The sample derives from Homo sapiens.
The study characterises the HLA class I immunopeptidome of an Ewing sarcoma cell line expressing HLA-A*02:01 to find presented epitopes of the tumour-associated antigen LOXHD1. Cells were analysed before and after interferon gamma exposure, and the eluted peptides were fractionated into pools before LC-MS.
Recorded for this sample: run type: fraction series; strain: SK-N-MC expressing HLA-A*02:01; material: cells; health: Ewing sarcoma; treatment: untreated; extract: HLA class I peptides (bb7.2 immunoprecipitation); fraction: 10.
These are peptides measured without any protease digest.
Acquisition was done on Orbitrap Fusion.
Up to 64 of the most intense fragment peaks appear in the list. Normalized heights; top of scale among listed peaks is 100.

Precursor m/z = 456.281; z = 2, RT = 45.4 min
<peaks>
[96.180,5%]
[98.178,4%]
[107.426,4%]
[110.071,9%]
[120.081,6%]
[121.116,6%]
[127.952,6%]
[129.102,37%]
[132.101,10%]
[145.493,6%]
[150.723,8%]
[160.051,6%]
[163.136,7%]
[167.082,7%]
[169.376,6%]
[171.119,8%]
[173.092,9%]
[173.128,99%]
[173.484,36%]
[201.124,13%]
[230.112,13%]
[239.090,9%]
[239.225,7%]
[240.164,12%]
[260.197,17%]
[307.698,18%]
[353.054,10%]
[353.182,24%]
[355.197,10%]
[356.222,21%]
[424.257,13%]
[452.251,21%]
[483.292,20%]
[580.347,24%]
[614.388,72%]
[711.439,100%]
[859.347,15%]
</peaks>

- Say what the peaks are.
  132.10 y1
173.13 a2
201.12 b2
260.20 y2
307.70 y6(2+)
353.18 internal PPGT
355.20 internal PGTV
356.22 y7(2+)
424.26 a5
452.25 b5
483.29 internal PGTVK
580.35 internal PPGTVK
614.39 y6
711.44 y7

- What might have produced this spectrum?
  1. SLPPGTVKL, probability 95%

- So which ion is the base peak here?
  m/z 711.439 represents y7, namely the last 7 residues (PPGTVKL), charge 1+.

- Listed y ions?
  y1, y2, y6 and y7.